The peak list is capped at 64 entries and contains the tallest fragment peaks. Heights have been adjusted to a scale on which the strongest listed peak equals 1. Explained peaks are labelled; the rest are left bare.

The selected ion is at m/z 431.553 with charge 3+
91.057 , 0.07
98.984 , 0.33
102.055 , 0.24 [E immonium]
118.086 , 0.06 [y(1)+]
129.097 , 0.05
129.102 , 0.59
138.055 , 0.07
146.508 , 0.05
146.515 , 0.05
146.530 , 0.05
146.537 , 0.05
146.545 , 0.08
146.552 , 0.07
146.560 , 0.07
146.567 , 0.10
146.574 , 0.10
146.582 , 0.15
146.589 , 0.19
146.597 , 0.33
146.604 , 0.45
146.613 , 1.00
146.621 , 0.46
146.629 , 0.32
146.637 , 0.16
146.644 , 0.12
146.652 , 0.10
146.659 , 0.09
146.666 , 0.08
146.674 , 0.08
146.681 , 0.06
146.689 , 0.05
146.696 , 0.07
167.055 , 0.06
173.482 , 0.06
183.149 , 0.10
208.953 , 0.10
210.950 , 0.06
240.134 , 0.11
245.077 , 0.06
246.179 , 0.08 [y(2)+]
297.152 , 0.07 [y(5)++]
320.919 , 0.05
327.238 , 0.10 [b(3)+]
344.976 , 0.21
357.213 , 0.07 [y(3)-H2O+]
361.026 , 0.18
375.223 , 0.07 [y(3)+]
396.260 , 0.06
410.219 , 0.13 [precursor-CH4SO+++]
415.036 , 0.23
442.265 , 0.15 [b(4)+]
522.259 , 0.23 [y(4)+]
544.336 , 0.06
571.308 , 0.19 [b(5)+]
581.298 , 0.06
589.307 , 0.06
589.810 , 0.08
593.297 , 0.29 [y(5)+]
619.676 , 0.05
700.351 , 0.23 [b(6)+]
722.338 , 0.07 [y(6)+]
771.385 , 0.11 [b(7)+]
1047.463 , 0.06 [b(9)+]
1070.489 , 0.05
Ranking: {"KVVDEEAM[Oxidation]EKV": "very strong"}
Elemental formula: C54H93N13O21S | Calculated mass: 1291.6330 Da | Share of listed intensity explained: 23% | Source protein: Bifunctional peptidase and (3S)-lysyl hydroxylase JMJD7 (JMJD7, P0C870) | Residues: 225-235 | Protein's organism: Homo sapiens | Measured neutral mass: 1291.637 Da | Residues whose order the peaks leave open: K1-V3

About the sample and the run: The analysed material came from Homo sapiens. Experimental condition: run type: fraction series; strain: SK-N-MC expressing HLA-A*02:01; material: cells; health: Ewing sarcoma; treatment: interferon gamma; dose: 100 IU/mL; time: 24 h; extract: HLA class I peptides (bb7.2 immunoprecipitation); fraction: 4. These are peptides measured without any protease digest. Instrument = Orbitrap Fusion; fragmentation = HCD.